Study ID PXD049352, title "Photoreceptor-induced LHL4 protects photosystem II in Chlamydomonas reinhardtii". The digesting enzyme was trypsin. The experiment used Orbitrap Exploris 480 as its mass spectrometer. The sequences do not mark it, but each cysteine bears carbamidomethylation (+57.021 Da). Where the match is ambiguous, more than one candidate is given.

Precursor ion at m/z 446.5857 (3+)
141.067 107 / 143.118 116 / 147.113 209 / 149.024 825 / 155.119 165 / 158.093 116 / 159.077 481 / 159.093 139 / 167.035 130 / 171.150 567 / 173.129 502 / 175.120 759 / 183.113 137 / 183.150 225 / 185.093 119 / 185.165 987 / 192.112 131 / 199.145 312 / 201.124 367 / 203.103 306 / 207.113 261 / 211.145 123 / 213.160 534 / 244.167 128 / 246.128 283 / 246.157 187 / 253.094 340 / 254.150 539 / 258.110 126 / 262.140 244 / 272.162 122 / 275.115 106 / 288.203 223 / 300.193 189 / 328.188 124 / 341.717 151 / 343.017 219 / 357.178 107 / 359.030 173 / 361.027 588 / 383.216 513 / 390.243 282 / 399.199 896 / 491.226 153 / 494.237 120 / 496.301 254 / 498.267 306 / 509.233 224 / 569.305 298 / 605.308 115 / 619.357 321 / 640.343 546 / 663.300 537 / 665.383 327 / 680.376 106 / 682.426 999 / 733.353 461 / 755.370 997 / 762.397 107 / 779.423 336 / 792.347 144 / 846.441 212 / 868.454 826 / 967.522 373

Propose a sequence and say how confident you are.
{"ASLVVLDAAVHDK": 0.99}

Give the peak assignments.
141.067 (b2-H2O), 147.113 (y1), 159.077 (b2), 244.167 (a3), 254.150 (b3-H2O), 258.110 (int(DAA)), 262.140 (y2), 272.162 (b3), 300.193 (int(SLV)), 328.188 (int(VLD)), 357.178 (int(DAAV)), 399.199 (y3), 498.267 (y4), 569.305 (y5), 640.343 (y6), 755.370 (y7), 868.454 (y8), 967.522 (y9)

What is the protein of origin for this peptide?
Ketoreductase domain-containing protein (CHLRE_10g442200v5, A8II92), residues 76 to 88.

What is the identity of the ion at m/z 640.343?
The peak at m/z 640.343 comes from y6, that is, the last 6 residues (AAVHDK), charge 1+.

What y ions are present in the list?
y1, y2, y3, y4, y5, y6, y7, y8 and y9.

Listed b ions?
b2 and b3.